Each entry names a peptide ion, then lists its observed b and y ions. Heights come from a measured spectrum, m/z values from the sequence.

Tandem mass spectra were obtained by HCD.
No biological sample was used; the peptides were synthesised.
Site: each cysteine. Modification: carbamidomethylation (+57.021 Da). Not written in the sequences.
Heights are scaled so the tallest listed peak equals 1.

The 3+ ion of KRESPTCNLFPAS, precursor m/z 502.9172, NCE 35
543.77 1.00 [b(9)²⁺]
487.23 0.75 [b(8)²⁺]
274.14 0.46 [y(3)]
106.05 0.43 [y(1)]
617.31 0.43 [b(10)²⁺]
177.09 0.08 [y(2)]
430.21 0.07 [b(7)²⁺]
973.45 0.07 [b(8)]
1086.54 0.07 [b(9)]
421.21 0.04 [y(4)]
501.28 0.04 [b(4)]
648.34 0.03 [y(6)]
699.38 0.03 [b(6)]
285.20 0.02 [b(2)]
350.19 0.02 [b(6)²⁺]
414.25 0.02 [b(3)]
665.83 0.02 [b(11)²⁺]
859.41 0.02 [b(7)]
1233.60 0.02 [b(10)]
701.35 0.01 [b(12)²⁺]
1006.47 0.01 [y(9)]

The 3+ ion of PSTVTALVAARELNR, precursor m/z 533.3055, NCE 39
750.93 1.00 [y(14)²⁺]
607.35 0.85 [y(11)²⁺]
707.41 0.58 [y(13)²⁺]
175.12 0.41 [y(1)]
656.89 0.41 [y(12)²⁺]
185.09 0.27 [b(2)]
556.83 0.27 [y(10)²⁺]
911.52 0.22 [b(10)]
521.31 0.17 [y(9)²⁺]
402.25 0.16 [y(3)]
286.14 0.14 [b(3)]
464.77 0.11 [y(8)²⁺]
531.29 0.09 [y(4)]
1196.66 0.09 [b(12)]
415.24 0.07 [y(7)²⁺]
598.84 0.06 [b(12)²⁺]
670.38 0.06 [b(7)]
289.16 0.05 [y(2)]
769.45 0.05 [b(8)]
829.46 0.05 [y(7)]
928.53 0.04 [y(8)]
379.72 0.03 [y(6)²⁺]
1041.62 0.03 [y(9)]
1213.70 0.03 [y(11)]
712.40 0.02 [b(14)²⁺]
758.43 0.02 [y(6)]
1112.65 0.02 [y(10)]
344.20 0.01 [y(5)²⁺]
385.21 0.01 [b(4)]

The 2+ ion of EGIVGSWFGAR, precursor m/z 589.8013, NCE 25
780.38 1.00 [y(7)]
879.45 0.49 [y(8)]
300.16 0.34 [b(3)]
723.36 0.17 [y(6)]
187.07 0.15 [b(2)]
636.33 0.13 [y(5)]
450.25 0.11 [y(4)]
303.18 0.09 [y(3)]
440.23 0.09 [y(8)²⁺]
399.22 0.07 [b(4)]
496.77 0.03 [y(9)²⁺]
175.12 0.02 [y(1)]
246.16 0.01 [y(2)]
456.25 0.01 [b(5)]
992.53 0.01 [y(9)]

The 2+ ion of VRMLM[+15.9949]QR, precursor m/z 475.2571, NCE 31
175.12 1.00 [y(1)]
694.34 0.90 [y(5)]
500.30 0.57 [b(4)]
256.18 0.45 [b(2)]
647.34 0.43 [b(5)]
563.30 0.20 [y(4)]
450.21 0.17 [y(3)]
303.18 0.15 [y(2)]
775.40 0.15 [b(6)]
387.22 0.11 [b(3)]
324.17 0.09 [b(5)²⁺]
347.67 0.09 [y(5)²⁺]

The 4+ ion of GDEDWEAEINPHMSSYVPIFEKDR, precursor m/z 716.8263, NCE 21
711.69 1.00 [y(18)³⁺]
754.70 0.76 [y(19)³⁺]
688.01 0.30 [y(17)³⁺]
816.73 0.29 [y(20)³⁺]
603.20 0.23 [b(5)]
855.07 0.23 [y(21)³⁺]
607.30 0.19 [y(15)³⁺]
417.13 0.18 [b(4)]
644.99 0.18 [y(16)³⁺]
452.75 0.16 [y(7)²⁺]
732.25 0.16 [b(6)]
173.06 0.14 [b(2)]
904.49 0.14 [y(7)]
302.10 0.10 [b(3)]
853.42 0.10 [y(14)²⁺]
569.28 0.09 [y(14)³⁺]
910.44 0.07 [y(15)²⁺]
803.28 0.05 [b(7)]
898.08 0.05 [y(22)³⁺]
966.99 0.05 [y(16)²⁺]
1045.41 0.05 [b(9)]
1067.03 0.05 [y(18)²⁺]
536.93 0.03 [y(13)³⁺]
670.85 0.03 [y(11)²⁺]
694.35 0.03 [y(5)]
932.33 0.03 [b(8)]
1031.51 0.03 [y(17)²⁺]
175.12 0.02 [y(1)]

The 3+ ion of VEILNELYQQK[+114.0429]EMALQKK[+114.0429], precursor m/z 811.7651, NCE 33
229.12 1.00 [b(2)]
389.25 0.44 [y(2)]
342.20 0.27 [b(3)]
961.51 0.24 [y(7)]
261.16 0.23 [y(1)]
701.43 0.23 [y(5)]
630.39 0.21 [y(4)]
832.47 0.21 [y(6)]
811.92 0.18 [y(11)²⁺]
517.31 0.17 [y(3)]
1203.65 0.12 [y(8)]
990.00 0.10 [y(14)²⁺]
868.46 0.08 [y(12)²⁺]
1046.55 0.08 [y(15)²⁺]
932.98 0.07 [y(13)²⁺]
1331.71 0.07 [y(9)]
1622.83 0.07 [y(11)]
1459.77 0.06 [y(10)]
698.37 0.04 [b(6)]
602.33 0.03 [y(8)²⁺]
1103.09 0.03 [y(16)²⁺]

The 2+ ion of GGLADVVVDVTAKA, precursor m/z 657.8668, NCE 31
228.13 1.00 [b(3)]
802.47 0.98 [y(8)]
1016.56 0.71 [y(10)]
703.40 0.68 [y(7)]
1087.60 0.41 [y(11)]
390.23 0.39 [y(4)]
901.54 0.38 [y(9)]
604.33 0.31 [y(6)]
513.27 0.28 [b(6)]
414.20 0.27 [b(5)]
299.17 0.24 [b(4)]
218.15 0.23 [y(2)]
489.30 0.18 [y(5)]
289.19 0.14 [y(3)]
612.34 0.11 [b(7)]
613.34 0.03 [b(13)²⁺]
826.43 0.03 [b(9)]
711.40 0.02 [b(8)]

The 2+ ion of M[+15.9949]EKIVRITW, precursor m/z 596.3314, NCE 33
787.48 1.00 [y(6)]
674.40 0.75 [y(5)]
915.58 0.58 [y(7)]
575.33 0.25 [y(4)]
458.29 0.20 [y(7)²⁺]
205.10 0.19 [y(1)]
306.14 0.17 [y(2)]
277.09 0.16 [b(2)]
387.22 0.14 [b(6)²⁺]
1044.62 0.13 [y(8)]
494.29 0.12 [b(8)²⁺]
518.26 0.09 [b(4)]
405.18 0.07 [b(3)]
394.24 0.03 [y(6)²⁺]
443.76 0.03 [b(7)²⁺]
522.81 0.03 [y(8)²⁺]
617.33 0.03 [b(5)]
773.43 0.03 [b(6)]
886.52 0.03 [b(7)]
987.57 0.03 [b(8)]